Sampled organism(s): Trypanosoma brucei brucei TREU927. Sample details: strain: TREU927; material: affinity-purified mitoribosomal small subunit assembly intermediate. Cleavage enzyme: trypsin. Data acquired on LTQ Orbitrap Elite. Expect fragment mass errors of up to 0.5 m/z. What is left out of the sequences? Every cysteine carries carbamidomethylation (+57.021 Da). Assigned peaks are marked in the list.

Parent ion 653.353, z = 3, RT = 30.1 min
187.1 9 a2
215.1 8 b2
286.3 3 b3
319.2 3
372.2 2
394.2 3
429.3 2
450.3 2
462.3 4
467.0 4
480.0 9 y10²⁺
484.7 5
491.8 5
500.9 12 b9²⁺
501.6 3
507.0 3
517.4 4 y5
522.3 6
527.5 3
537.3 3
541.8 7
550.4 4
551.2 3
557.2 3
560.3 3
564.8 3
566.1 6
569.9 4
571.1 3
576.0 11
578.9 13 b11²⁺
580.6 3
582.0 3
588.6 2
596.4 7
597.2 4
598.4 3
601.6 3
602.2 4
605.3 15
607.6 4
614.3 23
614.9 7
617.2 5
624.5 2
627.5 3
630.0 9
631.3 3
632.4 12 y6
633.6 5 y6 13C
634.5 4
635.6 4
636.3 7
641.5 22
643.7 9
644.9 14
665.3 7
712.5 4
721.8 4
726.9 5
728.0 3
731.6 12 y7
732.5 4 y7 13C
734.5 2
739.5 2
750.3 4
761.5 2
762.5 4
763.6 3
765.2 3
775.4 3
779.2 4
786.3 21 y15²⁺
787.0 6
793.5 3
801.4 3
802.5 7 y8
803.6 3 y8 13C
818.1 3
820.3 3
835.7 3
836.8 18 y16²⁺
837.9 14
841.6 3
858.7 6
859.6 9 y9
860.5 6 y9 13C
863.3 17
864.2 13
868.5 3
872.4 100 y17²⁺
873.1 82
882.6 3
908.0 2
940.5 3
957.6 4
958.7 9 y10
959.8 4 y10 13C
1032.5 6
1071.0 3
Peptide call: TLATSRPLCVGAVN[+0.9840]GALEK
How sure: 98%
PTMs: deamidation on N14; Elemental formula: C83H144N24O28S; Calculated monoisotopic mass: 1957.0303 Da; Matched intensity: 36%; Backbone bonds with an ion: 9 of 18; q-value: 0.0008; Protein's organism: Trypanosoma brucei; Precursor neutral mass: 1957.037 Da